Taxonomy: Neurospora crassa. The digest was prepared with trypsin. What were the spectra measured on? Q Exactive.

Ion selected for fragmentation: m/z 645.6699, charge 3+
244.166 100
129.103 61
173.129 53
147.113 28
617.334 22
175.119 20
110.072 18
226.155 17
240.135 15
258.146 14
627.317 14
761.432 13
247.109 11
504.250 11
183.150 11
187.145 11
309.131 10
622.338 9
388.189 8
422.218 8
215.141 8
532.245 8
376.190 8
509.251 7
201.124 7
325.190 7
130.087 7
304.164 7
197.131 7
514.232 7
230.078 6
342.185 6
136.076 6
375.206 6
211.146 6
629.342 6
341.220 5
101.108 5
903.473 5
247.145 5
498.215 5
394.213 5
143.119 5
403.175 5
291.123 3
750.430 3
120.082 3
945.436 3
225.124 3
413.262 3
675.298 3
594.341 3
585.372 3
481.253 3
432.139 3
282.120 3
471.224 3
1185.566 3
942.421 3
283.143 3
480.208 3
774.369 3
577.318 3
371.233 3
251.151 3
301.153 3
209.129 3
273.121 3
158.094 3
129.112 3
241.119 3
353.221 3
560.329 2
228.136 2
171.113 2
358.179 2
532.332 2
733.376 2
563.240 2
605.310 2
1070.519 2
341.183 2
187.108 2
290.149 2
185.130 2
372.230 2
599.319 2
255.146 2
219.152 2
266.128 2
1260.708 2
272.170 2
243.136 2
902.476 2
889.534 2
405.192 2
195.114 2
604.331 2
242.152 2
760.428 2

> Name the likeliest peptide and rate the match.
SIGNHLKPLNSVNDSDPK, secure

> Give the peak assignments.
y2 = 244.17; y1-H2O = 129.10; a2 = 173.13; y1 = 147.11; immonium H = 110.07; y2-H2O = 226.16; b3-H2O = 240.14; b3 = 258.15; int GNH = 309.13; b6 = 622.34; int IGNH = 422.22; b5 = 509.25; b2 = 201.12; int PLN = 325.19; y1-NH3 = 130.09; immonium K = 101.11; b7 = 750.43; y6 = 675.30; a6 = 594.34; a5 = 481.25; int NDSD = 432.14; y11 = 1185.57; int NSV-H2O = 283.14; y7 = 774.37; int NSV = 301.15; b6-NH3 = 605.31; y10-H2O = 1070.52; y3-H2O = 341.18; b12 = 1260.71; b6-H2O = 604.33

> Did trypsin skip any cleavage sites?
The peptide contains none.

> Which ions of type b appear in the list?
b2, b3, b5, b6, b7 and b12.

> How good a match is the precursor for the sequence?
m/z (calc) = 645.6692; error = +1.1 ppm.